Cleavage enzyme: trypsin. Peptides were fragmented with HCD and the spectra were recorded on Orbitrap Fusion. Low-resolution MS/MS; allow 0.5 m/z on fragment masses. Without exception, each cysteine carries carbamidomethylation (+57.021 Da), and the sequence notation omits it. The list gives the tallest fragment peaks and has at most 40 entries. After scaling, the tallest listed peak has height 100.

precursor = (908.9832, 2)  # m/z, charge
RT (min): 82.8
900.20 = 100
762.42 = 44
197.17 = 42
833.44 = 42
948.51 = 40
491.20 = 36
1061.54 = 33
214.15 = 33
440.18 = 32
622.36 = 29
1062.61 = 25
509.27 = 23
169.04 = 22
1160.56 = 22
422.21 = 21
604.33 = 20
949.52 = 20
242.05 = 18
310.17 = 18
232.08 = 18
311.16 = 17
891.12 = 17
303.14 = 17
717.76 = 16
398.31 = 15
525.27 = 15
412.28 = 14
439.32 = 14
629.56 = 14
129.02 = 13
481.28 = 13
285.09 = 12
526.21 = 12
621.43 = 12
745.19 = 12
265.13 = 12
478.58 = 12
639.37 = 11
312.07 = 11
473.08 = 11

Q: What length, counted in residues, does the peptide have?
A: Number of residues: 18.

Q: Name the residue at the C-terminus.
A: Arginine (R)

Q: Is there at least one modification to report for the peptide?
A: No, there is none to report.

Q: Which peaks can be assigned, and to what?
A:
| m/z | ion |
|---|---|
| 214.15 | a2 or y2-H2O |
| 232.08 | y2 |
| 242.05 | b2 |
| 439.32 | b5-H2O |
| 440.18 | b5-NH3 |
| 604.33 | y5 |
| 639.37 | b7-H2O |
| 762.42 | y7 |
| 833.44 | y8 |
| 900.20 | p-H2O²⁺ |
| 948.51 | y9 |
| 949.52 | y9 M+1 |
| 1061.54 | y10 |
| 1062.61 | y10 M+1 |
| 1160.56 | y11 |

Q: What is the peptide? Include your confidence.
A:
* QLGGTSIVLDAGTMQLGR (near certain)

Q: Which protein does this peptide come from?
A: Ornithine carbamoyltransferase (argF, A0A7Y7QWM0, Sphingomonas sanguinis), residues 71 to 88 (not unique: other genes encoding it, 2).

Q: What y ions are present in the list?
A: y2, y5, y7, y8, y9, y10 and y11.

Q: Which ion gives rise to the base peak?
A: m/z 900.20 is identified as p-H2O²⁺, representing the whole peptide after loss of water.

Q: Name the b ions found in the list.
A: b2.